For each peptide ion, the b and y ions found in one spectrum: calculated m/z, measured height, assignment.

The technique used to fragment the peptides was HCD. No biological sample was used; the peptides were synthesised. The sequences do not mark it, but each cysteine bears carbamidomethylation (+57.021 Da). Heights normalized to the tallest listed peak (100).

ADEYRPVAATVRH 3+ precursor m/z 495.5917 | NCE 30
156.077 8 y1
187.071 35 b2
206.127 1 y3²⁺
256.651 8 y4²⁺
292.169 11 y5²⁺
312.178 5 y2
316.114 6 b3
318.143 4 b5²⁺
327.688 5 y6²⁺
366.669 8 b6²⁺
411.246 13 y3
416.203 5 b7²⁺
425.748 2 y8²⁺
451.722 5 b8²⁺
503.799 12 y9²⁺
512.294 31 y4
583.331 26 y5
585.331 63 y10²⁺
635.278 11 b5
649.852 100 y11²⁺
654.368 21 y6
665.349 5 b12²⁺
707.365 83 y12²⁺
753.437 2 y7
831.400 10 b7
850.489 7 y8
902.437 10 b8
973.474 3 b9

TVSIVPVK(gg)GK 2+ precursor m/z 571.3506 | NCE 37
147.113 8 y1
201.123 48 b2
204.134 5 y2
288.155 18 b3
321.700 6 y5²⁺
401.239 3 b4
446.272 46 y3
545.341 8 y4
642.393 100 y5
741.462 22 y6
854.546 3 y7
941.578 21 y8

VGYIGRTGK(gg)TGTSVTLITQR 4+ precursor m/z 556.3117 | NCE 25
157.097 12 b2
175.119 5 y1
202.616 3 y3²⁺
259.158 8 y4²⁺
303.178 9 y2
315.700 7 y5²⁺
320.160 13 b3
366.224 12 y6²⁺
404.225 86 y3
433.245 7 b4
464.913 2 b13³⁺
517.309 100 y4
531.618 8 b15³⁺
569.313 3 b16³⁺
597.334 4 y16³⁺
630.393 47 y5
635.029 9 y17³⁺
646.367 4 b6
653.349 6 b12²⁺
683.376 5 b19³⁺
689.383 12 y18³⁺
696.865 13 b13²⁺
708.390 14 y19³⁺
731.441 50 y6
746.399 17 b14²⁺
788.936 11 y14²⁺
796.923 27 b15²⁺
804.436 5 b8
853.465 17 b16²⁺
895.498 4 y16²⁺

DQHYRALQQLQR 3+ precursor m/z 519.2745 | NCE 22
588.336 50 y9²⁺
656.865 100 y10²⁺

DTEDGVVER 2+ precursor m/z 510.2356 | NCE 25
175.119 8 y1
217.082 46 b2
304.162 17 y2
346.124 8 b3
402.198 6 y7²⁺
403.230 58 y3
452.722 8 y8²⁺
461.151 10 b4
502.298 13 y4
518.173 6 b5
559.320 61 y5
617.241 6 b6
674.347 100 y6
803.389 93 y7

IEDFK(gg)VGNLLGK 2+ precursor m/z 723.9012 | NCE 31
147.113 13 y1
204.134 62 y2
243.134 41 b2
317.218 32 y3
358.161 42 b3
430.302 11 y4
471.790 13 y8²⁺
505.229 22 b4
544.345 9 y5
545.324 29 y9²⁺
565.796 2 b9²⁺
601.367 100 y6
602.838 20 y10²⁺
667.359 31 y11²⁺
700.435 100 y7
747.367 19 b5
846.436 16 b6
903.457 2 b7
942.573 43 y8
1017.500 5 b8
1089.641 21 y9
1130.584 9 b9
1204.668 49 y10
1243.668 7 b10
1333.711 10 y11

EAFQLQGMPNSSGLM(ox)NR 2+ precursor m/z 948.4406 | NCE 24
175.119 4 y1
436.197 4 y3
476.214 9 b4
589.298 10 b5
606.303 4 y5
693.335 7 y6
710.837 9 y13²⁺
774.378 6 b7
774.867 5 y14²⁺
780.367 7 y7
848.401 4 y15²⁺
905.419 17 b8
991.463 100 y9
1122.503 12 y10
1179.525 49 y11
1307.583 30 y12
1420.667 8 y13

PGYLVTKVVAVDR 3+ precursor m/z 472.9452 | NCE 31
155.081 25 b2
175.119 50 y1
280.164 2 y5²⁺
290.146 8 y2
318.145 34 b3
380.224 2 b7²⁺
389.214 18 y3
393.745 8 y7²⁺
429.758 14 b8²⁺
431.229 34 b4
444.269 7 y8²⁺
460.251 76 y4
479.292 2 b9²⁺
493.803 8 y9²⁺
530.297 21 b5
550.345 11 y10²⁺
559.320 100 y5
631.345 9 b6
631.877 7 y11²⁺
658.388 48 y6
660.388 27 y12²⁺
759.440 7 b7
786.483 10 y7
858.508 3 b8
887.531 15 y8
986.599 5 y9

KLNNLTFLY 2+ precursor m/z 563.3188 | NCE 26
182.081 94 y1
242.186 2 b2
295.165 34 y2
342.706 2 b6²⁺
416.240 2 b7²⁺
442.234 4 y3
470.272 2 b4
472.782 4 b8²⁺
543.281 2 y4
583.356 8 b5
684.404 18 b6
831.472 100 b7
944.556 98 b8